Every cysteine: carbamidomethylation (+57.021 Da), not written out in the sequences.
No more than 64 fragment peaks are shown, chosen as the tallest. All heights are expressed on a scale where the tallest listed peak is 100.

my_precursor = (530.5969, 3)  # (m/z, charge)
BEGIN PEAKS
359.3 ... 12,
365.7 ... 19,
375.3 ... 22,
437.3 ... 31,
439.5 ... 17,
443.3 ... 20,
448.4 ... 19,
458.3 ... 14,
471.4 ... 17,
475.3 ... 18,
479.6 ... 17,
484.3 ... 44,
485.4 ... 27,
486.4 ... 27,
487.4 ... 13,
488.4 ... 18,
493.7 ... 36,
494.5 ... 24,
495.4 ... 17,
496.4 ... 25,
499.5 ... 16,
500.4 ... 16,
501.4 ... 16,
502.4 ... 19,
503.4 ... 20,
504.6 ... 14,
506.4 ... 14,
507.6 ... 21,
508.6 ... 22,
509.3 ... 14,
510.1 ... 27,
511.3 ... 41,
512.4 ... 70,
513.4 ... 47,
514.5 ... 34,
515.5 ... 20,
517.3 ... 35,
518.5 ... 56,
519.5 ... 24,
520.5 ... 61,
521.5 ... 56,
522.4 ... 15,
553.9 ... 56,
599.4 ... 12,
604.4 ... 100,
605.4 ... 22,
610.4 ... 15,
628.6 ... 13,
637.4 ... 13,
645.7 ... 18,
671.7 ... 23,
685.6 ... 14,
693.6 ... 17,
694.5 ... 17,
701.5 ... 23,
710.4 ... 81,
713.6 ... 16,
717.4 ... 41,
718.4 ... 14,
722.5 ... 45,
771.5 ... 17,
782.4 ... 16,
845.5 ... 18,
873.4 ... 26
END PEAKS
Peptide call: AVEALDNCIEQVTK
Match confidence: 99%
Modified residues: only the fixed ones | Monoisotopic mass: 1588.7767 Da | Precursor mass error: -4.9 ppm | Intensity explained: 35% | Backbone bonds with an ion: 9 of 13 | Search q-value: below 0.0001 | Order not shown by the fragments: A1-V2, E3-A4, Q11-T13
Fragment ions:
  437.3 b8++
  439.5 y7++
  475.3 y4
  484.3 b5
  493.7 b9++
  496.4 y8++
  553.9 y9++
  599.4 b6
  604.4 y5
  605.4 y5 M+1
  610.4 y10++
  710.4 y12++
  713.6 b13-H2O++ or b7
  717.4 y6
  718.4 y6 M+1
  722.5 b13++
  873.4 b8

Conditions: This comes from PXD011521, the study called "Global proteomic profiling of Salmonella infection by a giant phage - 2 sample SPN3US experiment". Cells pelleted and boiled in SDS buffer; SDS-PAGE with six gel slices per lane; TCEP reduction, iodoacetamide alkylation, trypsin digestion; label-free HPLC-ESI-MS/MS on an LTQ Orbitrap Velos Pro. Protease for the digest: trypsin. The instrument in this experiment was LTQ Orbitrap Velos. Fragment masses are of low resolution, good to about 0.5 m/z.